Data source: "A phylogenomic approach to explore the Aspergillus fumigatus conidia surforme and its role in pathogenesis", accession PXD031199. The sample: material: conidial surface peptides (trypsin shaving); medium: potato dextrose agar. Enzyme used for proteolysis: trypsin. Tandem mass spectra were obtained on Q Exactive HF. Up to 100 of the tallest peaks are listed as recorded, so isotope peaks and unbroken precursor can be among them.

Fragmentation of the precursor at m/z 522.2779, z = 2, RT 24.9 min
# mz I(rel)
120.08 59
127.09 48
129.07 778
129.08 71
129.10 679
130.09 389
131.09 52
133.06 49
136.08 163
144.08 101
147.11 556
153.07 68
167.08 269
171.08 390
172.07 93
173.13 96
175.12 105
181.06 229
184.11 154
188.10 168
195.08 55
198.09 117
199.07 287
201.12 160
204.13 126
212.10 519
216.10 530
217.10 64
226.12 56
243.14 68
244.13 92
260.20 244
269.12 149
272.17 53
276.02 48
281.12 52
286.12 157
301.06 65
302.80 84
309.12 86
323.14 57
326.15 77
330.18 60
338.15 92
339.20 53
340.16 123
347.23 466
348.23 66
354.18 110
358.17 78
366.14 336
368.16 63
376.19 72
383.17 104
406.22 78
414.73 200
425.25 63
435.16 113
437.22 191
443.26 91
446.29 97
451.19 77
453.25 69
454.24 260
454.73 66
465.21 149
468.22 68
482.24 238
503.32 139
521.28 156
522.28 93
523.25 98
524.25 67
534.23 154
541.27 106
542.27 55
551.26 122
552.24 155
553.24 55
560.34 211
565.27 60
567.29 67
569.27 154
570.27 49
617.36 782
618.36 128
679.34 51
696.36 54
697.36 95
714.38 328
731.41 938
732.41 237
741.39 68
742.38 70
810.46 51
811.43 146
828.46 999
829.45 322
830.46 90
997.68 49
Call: TNPNGGGVSIK - firm
Chemical formula: C43H74N14O16; Mass error: +0.5 ppm; Matched intensity: 58%; Bonds covered: 9 of 10; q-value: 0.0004; Observed mass: 1042.541 Da
Fragment assignments:
y1-H2O: 129.10
y1-NH3: 130.09
y1-NH3 M+1: 131.09
int NG-CO: 144.08
y1: 147.11
int NG: 172.07
int SI-CO: 173.13
int NP-CO: 184.11
a2: 188.10
b2-H2O: 198.09
b2-NH3: 199.07
int SI: 201.12
int NP: 212.10
b2: 216.10
b2 M+1: 217.10
int GVS-H2O: 226.12
int GVS: 244.13
y2: 260.20
int PNG: 269.12
int NGGG: 286.12
int NPN: 326.15
y3: 347.23
y3 M+1: 348.23
int NPNG: 383.17
y9-NH3²⁺: 406.22
y9²⁺: 414.73
y4: 446.29
int PNGGGV: 482.24
y5: 503.32
y6: 560.34
y7: 617.36
y7 M+1: 618.36
y8-NH3: 714.38
y8: 731.41
y8 M+1: 732.41
y9-NH3: 811.43
y9: 828.46